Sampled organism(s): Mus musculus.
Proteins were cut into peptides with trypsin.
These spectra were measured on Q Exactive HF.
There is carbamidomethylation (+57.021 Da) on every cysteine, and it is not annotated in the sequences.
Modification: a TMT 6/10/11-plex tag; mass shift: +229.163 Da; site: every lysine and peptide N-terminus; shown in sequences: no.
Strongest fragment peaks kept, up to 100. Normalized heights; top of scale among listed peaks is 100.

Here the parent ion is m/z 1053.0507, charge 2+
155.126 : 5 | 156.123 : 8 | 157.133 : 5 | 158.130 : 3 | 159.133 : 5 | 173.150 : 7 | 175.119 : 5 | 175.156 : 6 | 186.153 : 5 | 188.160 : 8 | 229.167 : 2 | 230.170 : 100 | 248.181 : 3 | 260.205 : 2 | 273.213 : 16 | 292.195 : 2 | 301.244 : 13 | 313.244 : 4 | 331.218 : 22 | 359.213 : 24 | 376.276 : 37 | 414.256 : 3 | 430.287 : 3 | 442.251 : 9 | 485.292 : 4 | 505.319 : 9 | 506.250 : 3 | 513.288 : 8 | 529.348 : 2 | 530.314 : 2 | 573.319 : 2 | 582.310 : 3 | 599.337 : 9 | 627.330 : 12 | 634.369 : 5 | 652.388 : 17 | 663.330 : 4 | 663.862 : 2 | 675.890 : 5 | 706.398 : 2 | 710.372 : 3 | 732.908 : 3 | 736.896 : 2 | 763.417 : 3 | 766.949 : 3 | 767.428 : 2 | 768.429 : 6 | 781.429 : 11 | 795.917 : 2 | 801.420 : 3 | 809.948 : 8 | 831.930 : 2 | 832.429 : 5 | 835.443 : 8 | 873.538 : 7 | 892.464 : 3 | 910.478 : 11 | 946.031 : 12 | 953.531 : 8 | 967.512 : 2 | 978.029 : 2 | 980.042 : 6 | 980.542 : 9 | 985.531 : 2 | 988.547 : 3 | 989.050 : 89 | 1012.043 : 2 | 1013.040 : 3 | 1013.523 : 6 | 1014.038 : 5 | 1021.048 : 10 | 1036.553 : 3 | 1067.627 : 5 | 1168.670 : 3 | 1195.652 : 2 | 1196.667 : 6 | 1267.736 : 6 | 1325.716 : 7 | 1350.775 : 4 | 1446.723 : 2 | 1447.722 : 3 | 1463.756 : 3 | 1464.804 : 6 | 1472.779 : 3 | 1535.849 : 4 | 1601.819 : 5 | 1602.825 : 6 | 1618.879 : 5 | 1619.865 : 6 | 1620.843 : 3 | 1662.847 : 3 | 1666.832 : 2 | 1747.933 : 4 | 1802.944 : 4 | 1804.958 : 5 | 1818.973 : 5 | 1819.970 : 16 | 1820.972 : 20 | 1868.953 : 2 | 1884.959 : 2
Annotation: 376.28 y1 +K, 505.32 y2 +E, 652.39 y3 +F, 781.43 y4 +E, 910.48 y5 +E, 1267.74 y6 +K, 634.37 y6(2+), 359.21 b1 +E, 506.25 b2 +M[Oxidation], 763.42 y4-18, 892.46 y5-18, 1350.78 y7-64, 1464.80 y8-64, 1535.85 y9-64, 442.25 b2-64, 513.29 b3-64, 627.33 b4-64, 331.22 a1, 1021.05 precursor-64(2+), 230.17 cleaved tag
Top hit: EM[Oxidation]ANM[Oxidation]KEEFEK, firm, 99%
Mods: oxidation on M2 and oxidation on M5 | Bonds covered: 8 of 10 | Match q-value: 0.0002 | Protein's organism: Mus musculus | Order not fixed by the main ion series: A3-M5